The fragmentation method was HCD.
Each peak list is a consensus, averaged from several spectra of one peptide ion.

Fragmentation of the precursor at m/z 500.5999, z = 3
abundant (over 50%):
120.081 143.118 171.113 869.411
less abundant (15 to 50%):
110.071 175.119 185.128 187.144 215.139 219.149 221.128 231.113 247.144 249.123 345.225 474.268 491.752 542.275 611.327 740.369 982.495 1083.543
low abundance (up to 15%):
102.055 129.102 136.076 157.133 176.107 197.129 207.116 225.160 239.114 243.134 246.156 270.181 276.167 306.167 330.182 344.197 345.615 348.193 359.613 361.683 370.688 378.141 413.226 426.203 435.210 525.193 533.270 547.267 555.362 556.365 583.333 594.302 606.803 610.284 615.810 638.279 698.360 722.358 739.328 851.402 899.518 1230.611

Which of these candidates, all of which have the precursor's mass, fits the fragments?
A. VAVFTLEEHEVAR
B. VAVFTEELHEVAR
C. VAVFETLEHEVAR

A - VAVFTLEEHEVAR. Matched b and y fragment ions: 18 for A, 14 for B and 14 for C.

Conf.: 99%
Peak labels: 102.055 -> immonium E; 110.071 -> immonium H; 120.081 -> immonium F; 143.118 -> a2; 171.113 -> b2; 175.119 -> y1; 187.144 -> internal-TL-CO; 197.129 -> internal-TL-H2O; 215.139 -> internal-TL; 219.149 -> internal-VF-CO; 221.128 -> internal-FT-CO; 231.113 -> internal-FT-H2O; 243.134 -> internal-LE; 246.156 -> y2; 247.144 -> internal-VF; 249.123 -> internal-FT; 270.181 -> b3; 306.167 -> y5++; 330.182 -> internal-VFT-H2O; 345.225 -> y3; 348.193 -> internal-VFT; 361.683 -> y6-H2O++; 370.688 -> y6++; 426.203 -> y7-H2O++; 435.210 -> y7++; 474.268 -> y4; 491.752 -> y8++; 525.193 -> internal-EEHE; 533.270 -> y9-H2O++; 542.275 -> y9++; 594.302 -> y5-NH3; 606.803 -> y10-H2O++; 611.327 -> y5; 615.810 -> y10++; 722.358 -> y6-H2O; 740.369 -> y6; 851.402 -> y7-H2O; 869.411 -> y7; 982.495 -> y8; 1083.543 -> y9; 1230.611 -> y10